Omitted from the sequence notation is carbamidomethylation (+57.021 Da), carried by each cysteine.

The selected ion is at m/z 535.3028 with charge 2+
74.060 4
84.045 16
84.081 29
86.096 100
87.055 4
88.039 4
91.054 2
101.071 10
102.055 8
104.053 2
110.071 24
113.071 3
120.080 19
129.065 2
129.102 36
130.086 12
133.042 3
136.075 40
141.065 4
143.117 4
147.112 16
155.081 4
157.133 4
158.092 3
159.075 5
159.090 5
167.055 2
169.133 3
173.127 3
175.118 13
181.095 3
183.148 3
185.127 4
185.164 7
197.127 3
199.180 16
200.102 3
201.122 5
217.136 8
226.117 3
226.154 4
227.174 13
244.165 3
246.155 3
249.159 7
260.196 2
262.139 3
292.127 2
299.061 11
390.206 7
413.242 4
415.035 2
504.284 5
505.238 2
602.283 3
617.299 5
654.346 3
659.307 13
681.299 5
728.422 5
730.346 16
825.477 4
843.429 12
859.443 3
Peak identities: {"y_1": 175.118, "y_3": 390.206, "y_4": 505.238, "y_5": 602.283, "y_6": 659.307, "y_7": 730.346, "y_8": 843.429, "b_2": 227.174, "y_1-NH3": 158.092, "a_2": 199.180, "int(AGP)": 226.117, "immonium Q-NH3": 84.045, "immonium L/I": 86.096, "immonium D": 88.039, "immonium Q": 101.071}
Candidate: ILLAGPDSQR
Est. probability: 99%
Modifications: none
Chemical formula: C46H80N14O15
Backbone bonds with an ion: 7 of 9
Species: Mytilus edulis

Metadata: Sample organism: Mytilus edulis. Experimental condition: material: digestive gland mitochondria; extract: phosphoprotein enrichment; treatment: hypoxia-reoxygenation (10 min anoxia, 15 min reoxygenation). The enzyme used for digestion was trypsin. The instrument used was Q Exactive.